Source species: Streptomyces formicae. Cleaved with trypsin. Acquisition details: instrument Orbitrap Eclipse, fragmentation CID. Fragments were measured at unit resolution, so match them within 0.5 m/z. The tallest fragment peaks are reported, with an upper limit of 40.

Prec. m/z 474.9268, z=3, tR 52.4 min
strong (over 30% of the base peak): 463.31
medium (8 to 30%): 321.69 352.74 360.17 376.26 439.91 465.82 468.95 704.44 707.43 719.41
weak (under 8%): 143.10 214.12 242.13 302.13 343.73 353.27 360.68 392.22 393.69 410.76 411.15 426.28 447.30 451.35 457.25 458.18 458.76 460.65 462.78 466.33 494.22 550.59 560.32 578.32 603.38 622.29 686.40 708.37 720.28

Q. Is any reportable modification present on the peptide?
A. Yes. Modification list: a TMTpro tag on the N-terminus.

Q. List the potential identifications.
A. [+304.2071]-AVQTPQGFDR
ID confidence: 99%

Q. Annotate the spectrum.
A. 352.74 (b4²⁺), 360.17 (y6²⁺), 376.26 (b1), 410.76 (y7²⁺), 447.30 (a2), 468.95 (prec-H2O³⁺), 494.22 (y4), 603.38 (b3), 622.29 (y5), 686.40 (b4-H2O), 704.44 (b4), 719.41 (y6), 720.28 (y6 13C)

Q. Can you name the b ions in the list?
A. b1, b3 and b4.

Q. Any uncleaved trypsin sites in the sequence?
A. It has none.